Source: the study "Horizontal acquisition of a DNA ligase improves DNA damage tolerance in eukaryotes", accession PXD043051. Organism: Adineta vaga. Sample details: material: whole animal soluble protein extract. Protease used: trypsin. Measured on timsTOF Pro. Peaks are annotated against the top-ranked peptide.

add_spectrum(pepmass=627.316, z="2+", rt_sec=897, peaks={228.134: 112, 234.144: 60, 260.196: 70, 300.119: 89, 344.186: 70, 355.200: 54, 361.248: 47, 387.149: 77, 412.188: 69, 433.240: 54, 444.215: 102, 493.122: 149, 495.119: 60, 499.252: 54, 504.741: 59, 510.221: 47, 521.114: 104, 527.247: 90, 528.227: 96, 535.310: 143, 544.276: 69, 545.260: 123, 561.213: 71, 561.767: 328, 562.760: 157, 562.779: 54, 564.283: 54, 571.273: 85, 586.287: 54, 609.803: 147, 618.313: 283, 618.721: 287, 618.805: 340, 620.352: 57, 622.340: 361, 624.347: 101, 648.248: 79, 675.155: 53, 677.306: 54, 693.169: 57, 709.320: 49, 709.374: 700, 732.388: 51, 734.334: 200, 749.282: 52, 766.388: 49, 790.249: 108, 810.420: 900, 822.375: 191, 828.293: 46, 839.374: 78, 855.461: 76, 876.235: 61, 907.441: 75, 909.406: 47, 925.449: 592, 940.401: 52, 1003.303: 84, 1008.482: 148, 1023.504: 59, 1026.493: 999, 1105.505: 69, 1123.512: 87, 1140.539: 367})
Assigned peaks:
- b2, 228.134
- y2, 260.196
- y3, 361.248
- b4, 444.215
- y10-H2O++, 504.741
- b5-H2O, 527.247
- b5-NH3, 528.227
- y5, 535.310
- b5, 545.260
- y11-H2O++, 561.767
- precursor-H2O++, 618.313
- precursor-NH3++, 618.805
- y6, 622.340
- y7, 709.374
- y8, 810.420
- y9-H2O, 907.441
- y9, 925.449
- y10-H2O, 1008.482
- y10, 1026.493
- y11-NH3, 1123.512
- y11, 1140.539
Peptide: LNTDTSSSSTLK
Assignment confidence: 0.99
Other possibilities: none
Modifications: none
Calculated mass: 1252.6147 Da
Share of listed intensity explained: 63%
Backbone bonds with an ion: 9 of 11
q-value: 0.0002